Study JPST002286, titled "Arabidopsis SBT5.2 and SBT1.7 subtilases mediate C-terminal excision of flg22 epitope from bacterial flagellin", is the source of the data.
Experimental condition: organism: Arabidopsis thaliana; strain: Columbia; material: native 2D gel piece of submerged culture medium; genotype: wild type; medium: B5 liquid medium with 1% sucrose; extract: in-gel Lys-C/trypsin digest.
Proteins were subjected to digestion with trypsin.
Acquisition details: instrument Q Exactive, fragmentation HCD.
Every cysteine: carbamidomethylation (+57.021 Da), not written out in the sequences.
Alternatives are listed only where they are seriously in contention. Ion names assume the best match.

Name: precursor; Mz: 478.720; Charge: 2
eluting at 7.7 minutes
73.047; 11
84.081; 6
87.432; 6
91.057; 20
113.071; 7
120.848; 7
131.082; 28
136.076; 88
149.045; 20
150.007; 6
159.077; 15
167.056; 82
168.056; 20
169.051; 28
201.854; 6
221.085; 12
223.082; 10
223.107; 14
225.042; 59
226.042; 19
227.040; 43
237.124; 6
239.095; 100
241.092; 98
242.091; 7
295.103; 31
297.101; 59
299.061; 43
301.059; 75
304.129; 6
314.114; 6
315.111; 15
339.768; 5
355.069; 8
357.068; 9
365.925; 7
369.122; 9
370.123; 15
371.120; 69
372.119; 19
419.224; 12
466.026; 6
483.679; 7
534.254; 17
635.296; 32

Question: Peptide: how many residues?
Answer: Residues: 9.

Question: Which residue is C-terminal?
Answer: K (lysine).

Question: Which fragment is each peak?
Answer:
  84.081 imm. K-17
  131.082 a(2)
  136.076 imm. Y
  159.077 b(2)
  304.129 b(3)-18
  419.224 y(4)
  534.254 y(5)
  635.296 y(6)

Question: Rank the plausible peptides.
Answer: ASYTDGNTK - very strong, 99%

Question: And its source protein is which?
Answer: Early nodulin-like protein 15 (ENODL15, Q9SZ51, Arabidopsis thaliana), residues 90 to 98; it is shared, with other genes numbering 1.

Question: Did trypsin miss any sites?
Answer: None present.

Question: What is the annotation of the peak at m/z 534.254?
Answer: The ion at m/z 534.254 is y(5), corresponding to the last 5 residues (DGNTK), charge 1+.